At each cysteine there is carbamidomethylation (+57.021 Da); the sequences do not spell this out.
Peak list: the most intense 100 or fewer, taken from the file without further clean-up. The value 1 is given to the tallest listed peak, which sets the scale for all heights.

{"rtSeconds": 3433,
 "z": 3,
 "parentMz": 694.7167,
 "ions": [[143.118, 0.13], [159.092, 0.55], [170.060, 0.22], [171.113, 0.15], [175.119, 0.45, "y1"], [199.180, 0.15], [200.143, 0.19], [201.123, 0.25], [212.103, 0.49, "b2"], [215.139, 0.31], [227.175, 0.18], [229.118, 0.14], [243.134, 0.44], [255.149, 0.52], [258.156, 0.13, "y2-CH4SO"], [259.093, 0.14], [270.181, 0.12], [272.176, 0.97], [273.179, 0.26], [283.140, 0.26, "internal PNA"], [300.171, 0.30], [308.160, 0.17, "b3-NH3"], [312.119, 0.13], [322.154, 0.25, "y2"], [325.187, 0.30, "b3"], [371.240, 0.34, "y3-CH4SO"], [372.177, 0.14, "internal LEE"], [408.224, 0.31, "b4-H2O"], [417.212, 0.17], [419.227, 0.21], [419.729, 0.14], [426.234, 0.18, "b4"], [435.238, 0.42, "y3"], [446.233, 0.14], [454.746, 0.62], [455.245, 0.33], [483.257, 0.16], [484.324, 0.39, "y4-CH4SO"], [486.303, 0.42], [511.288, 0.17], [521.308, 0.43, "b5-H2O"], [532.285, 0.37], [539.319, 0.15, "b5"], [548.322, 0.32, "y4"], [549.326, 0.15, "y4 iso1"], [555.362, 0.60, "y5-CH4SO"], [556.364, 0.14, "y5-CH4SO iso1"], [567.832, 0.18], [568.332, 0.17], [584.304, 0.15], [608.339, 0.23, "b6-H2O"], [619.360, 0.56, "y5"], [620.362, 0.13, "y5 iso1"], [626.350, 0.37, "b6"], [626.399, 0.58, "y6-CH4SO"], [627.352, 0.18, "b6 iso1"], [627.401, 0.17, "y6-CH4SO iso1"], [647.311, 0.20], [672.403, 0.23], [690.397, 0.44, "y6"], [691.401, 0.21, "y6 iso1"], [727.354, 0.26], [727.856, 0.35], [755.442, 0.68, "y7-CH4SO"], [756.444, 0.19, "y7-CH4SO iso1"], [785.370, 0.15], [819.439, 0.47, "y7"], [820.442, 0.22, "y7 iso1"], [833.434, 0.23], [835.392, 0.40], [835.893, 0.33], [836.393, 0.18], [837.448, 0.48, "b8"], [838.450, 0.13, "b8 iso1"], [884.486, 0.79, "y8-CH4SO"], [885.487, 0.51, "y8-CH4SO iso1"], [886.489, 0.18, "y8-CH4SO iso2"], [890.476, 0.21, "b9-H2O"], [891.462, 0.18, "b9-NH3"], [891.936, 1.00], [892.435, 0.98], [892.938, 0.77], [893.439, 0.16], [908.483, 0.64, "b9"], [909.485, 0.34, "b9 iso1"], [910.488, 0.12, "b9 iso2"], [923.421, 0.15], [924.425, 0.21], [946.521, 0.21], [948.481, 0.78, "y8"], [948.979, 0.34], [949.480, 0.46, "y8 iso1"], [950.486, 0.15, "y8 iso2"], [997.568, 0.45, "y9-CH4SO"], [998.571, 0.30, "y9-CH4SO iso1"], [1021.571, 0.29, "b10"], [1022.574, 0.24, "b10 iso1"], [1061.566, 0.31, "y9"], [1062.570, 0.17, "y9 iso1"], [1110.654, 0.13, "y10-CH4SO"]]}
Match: NPITISPNALLEEAAILM(ox)R
Conf.: high
Also possible: PNITISPNALLEEAAILM(ox)R (very low)
The peaks leave doubt about the order of one residue pair.
Modified residues: oxidation on M18; Formula: C91H156N24O29S; Bonds covered: 16 of 18; From protein: Transcriptional regulator (Cst_c09980, L7VNF6); Residues: 84-102; Residues the ladder does not order: N1-P2, P7-N8

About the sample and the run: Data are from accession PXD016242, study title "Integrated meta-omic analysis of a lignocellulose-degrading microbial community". The sample: organism: SEM1b microbial consortium (Ruminiclostridium thermocellum, Coprothermobacter proteolyticus, Methanothermobacter thermautotrophicus and others); material: cells from culture; medium: spruce cellulose medium; time: 13 h. Cleaved with trypsin. Instrument and fragmentation method: Q Exactive, HCD.